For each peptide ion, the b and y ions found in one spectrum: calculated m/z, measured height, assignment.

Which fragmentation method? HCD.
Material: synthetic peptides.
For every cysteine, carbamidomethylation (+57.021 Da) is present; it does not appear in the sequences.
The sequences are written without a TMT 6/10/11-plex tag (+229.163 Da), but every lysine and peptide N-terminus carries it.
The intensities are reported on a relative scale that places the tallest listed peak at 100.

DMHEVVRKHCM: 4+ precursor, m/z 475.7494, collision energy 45
150.058 1 y1
307.152 7 b3 2+
310.089 5 y2
345.197 100 b1
371.673 6 b4 2+
421.207 2 b5 2+
447.148 3 y3
475.587 2 y9 3+
476.238 39 b2
530.291 4 y6 2+
579.826 8 y7 2+
613.297 5 b3
644.347 9 y8 2+
712.876 2 y9 2+
742.339 1 b4
804.406 1 y4

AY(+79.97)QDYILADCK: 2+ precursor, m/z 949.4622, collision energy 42
301.207 64 b1
376.276 30 y1
536.306 95 y2
544.237 31 b2
651.333 24 y3
672.296 17 b3
722.370 28 y4
787.323 100 b4
835.455 24 y5
948.539 6 y6
950.386 37 b5
1063.470 18 b6
1111.602 8 y7
1176.554 8 b7
1226.629 2 y8
1247.591 3 b8
1362.618 4 b9

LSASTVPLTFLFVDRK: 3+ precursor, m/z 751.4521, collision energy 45
266.692 14 y2 2+
343.254 77 b1
376.276 100 y1
430.286 55 b2
501.323 14 b3
532.377 22 y2
577.350 3 y7 2+
588.355 27 b4
647.404 7 y3
689.403 45 b5
732.942 5 y10 2+
746.472 3 y4
788.472 39 b6
876.516 8 y13 2+
893.541 9 y5
998.608 4 b8
1006.625 7 y6
1153.693 5 y7
1246.724 4 b10
1254.741 8 y8
1464.878 18 y10

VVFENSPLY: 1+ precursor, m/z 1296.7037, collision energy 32
295.165 3 y2
329.239 67 b1
392.218 14 y3
428.307 84 b2
479.250 4 y4
575.375 53 b3
704.418 83 b4
818.461 100 b5
905.493 84 b6
1002.546 6 b7
1115.630 17 b8

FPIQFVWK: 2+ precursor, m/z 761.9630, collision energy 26
376.276 15 y1
377.239 100 b1
474.291 2 b2
562.355 24 y2
573.847 17 y7 2+
587.375 8 b3
661.423 11 y3
715.434 10 b4
808.492 12 y4
862.502 7 b5
936.550 7 y5
961.571 11 b6
1049.635 2 y6
1146.687 64 y7